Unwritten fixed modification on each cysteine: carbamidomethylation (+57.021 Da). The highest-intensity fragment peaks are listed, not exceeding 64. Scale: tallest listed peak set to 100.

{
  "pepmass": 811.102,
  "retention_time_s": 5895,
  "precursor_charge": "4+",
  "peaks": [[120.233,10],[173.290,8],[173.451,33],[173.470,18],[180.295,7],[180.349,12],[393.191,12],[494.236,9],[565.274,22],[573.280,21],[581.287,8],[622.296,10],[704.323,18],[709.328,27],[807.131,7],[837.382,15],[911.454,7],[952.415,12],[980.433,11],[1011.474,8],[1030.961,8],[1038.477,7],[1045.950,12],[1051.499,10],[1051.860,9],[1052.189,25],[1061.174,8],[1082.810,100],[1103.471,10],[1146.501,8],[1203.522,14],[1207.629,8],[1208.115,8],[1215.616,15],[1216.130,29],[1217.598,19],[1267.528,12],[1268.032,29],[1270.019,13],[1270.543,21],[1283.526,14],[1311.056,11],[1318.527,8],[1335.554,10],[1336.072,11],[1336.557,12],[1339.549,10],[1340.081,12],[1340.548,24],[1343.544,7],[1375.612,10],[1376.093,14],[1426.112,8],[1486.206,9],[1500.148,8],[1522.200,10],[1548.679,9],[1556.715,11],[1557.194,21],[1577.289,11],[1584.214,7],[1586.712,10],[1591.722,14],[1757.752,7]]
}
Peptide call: M[Oxidation]TVAHMWFDNQIHEADTTEDQSGATFDK
Confidence: strong
Chemical formula: C138H201N37O50S2
Calculated monoisotopic mass: 3240.3764 Da
Explained intensity: 33%
Bonds covered: 13 of 27
Organism: Mus musculus
Measured neutral mass: 3240.379 Da
Residues the ladder does not order: M1-H5, W7-F8, N10-D16, T18-E19, F26-K28
Marked peaks: 1268.032 c21 2+ 13C; 709.328 z7; 565.274 z5; 573.280 c5; 704.323 c6; 837.382 z8; 1283.526 z12; 1203.522 c20 2+; 1270.019 z22 2+; 952.415 z9; 1267.528 c21 2+; 393.191 z3; 1045.950 z19 2+; 1311.056 c22 2+; 980.433 c16 2+; 1103.471 z20 2+; 1335.554 z23 2+; 1339.549 c23 2+; 622.296 z6; 494.236 z4; 1030.961 c17 2+

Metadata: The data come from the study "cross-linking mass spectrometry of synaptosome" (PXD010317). Taxon: Mus musculus. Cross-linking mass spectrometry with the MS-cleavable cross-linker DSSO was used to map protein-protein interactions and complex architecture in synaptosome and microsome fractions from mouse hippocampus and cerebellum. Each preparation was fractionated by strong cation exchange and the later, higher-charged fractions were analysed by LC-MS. The sample: run type: fraction series; strain: C57BL/6; material: cerebellum; extract: synaptosome fraction; treatment: DSSO cross-linking; fraction: SCX fraction 17. Enzymatic digestion was performed using trypsin. MS2 spectra: ETD, acquired on LTQ Orbitrap Elite.